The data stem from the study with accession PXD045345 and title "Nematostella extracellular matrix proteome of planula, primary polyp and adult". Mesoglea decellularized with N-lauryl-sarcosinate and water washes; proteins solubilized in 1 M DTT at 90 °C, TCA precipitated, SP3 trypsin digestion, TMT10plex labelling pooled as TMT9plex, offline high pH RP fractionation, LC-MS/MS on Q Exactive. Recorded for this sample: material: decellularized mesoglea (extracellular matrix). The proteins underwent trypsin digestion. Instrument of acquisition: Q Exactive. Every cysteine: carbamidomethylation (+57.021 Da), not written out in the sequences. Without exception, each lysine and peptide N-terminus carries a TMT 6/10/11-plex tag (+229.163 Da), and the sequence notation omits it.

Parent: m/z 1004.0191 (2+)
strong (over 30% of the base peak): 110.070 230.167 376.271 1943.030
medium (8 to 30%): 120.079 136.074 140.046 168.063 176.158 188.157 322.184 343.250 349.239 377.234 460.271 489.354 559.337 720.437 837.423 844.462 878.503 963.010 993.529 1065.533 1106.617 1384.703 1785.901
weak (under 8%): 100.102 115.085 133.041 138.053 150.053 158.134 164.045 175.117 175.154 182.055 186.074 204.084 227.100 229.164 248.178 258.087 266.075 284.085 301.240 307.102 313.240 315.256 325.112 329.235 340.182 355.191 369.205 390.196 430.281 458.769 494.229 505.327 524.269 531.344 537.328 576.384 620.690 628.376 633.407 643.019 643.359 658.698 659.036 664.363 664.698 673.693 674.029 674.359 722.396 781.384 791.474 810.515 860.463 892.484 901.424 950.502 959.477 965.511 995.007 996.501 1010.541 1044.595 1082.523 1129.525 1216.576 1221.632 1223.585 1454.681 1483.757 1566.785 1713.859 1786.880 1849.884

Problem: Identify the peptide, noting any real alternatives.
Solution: FM[Oxidation]VYDIDSASGSLK
Match confidence: firm, 99%

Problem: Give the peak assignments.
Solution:
mz,ion
376.271,y(1)
489.354,y(2)
576.384,y(3)
633.407,y(4)
720.437,y(5)
791.474,y(6)
878.503,y(7)
993.529,y(8)
1106.617,y(9)
1221.632,y(10)
1384.703,y(11)
1483.757,y(12)
377.234,b(1)
524.269,b(2)
901.424,b(5)
1129.525,b(7)
460.271,b(2)-CH4SO
559.337,b(3)-CH4SO
722.396,b(4)-CH4SO
837.423,b(5)-CH4SO
950.502,b(6)-CH4SO
996.501,b(6)-H2O
1065.533,b(7)-CH4SO
1454.681,b(12)-CH4SO
349.239,a(1)
995.007,prec-H2O²⁺
120.079,imm F
136.074,imm Y
230.167,intact tag